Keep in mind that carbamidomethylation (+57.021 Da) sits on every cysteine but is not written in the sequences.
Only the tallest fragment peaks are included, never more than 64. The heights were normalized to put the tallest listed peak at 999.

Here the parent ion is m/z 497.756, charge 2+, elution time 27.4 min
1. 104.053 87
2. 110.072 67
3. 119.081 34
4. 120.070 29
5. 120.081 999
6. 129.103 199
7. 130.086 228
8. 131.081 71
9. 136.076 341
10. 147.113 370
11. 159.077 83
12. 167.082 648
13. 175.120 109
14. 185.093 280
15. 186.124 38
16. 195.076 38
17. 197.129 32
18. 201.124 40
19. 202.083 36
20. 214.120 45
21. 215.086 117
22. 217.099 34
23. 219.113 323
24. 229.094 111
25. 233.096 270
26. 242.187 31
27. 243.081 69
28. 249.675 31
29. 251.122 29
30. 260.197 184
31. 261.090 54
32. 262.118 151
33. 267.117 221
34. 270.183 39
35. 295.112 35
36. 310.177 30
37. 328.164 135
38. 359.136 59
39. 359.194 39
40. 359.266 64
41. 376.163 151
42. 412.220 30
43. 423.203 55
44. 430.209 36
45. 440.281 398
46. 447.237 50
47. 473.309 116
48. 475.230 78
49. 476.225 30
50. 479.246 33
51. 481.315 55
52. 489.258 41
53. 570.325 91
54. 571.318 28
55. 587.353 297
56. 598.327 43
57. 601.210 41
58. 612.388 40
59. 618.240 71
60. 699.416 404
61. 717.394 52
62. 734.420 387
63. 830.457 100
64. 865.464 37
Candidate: EMFNNVLK
Chance of being right: 0.99
PTMs: none | Molecular formula: C44H71N11O13S | Monoisotopic mass: 993.4954 Da | Share of listed intensity explained: 51% | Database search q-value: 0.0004 | Neutral mass: 993.497 Da | Order taken from the database: none
Assignments: 147.113 y1; 260.197 y2; 359.266 y3; 473.309 y4; 587.353 y5; 734.420 y6; 865.464 y7; 261.090 b2; 129.103 y1-H2O; 130.086 y1-NH3; 242.187 y2-H2O; 570.325 y5-NH3; 717.394 y6-NH3; 243.081 b2-H2O; 618.240 b5-H2O; 233.096 a2; 186.124 NV-CO internal; 214.120 NV internal; 229.094 NN internal; 262.118 FN internal; 328.164 NNV internal; 376.163 FNN internal; 475.230 FNNV internal; 104.053 M immonium; 120.081 F immonium

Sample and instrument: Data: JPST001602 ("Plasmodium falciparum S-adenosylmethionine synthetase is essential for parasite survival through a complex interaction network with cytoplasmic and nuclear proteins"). Sample details: organism: Plasmodium falciparum; strain: NF54; extract: streptavidin pull-down of biotinylated proteins; method: nanoLC-MS/MS Orbitrap Exploris 480 DDA positive mode. Cleavage enzyme: trypsin. Note that fragmentation was by HCD.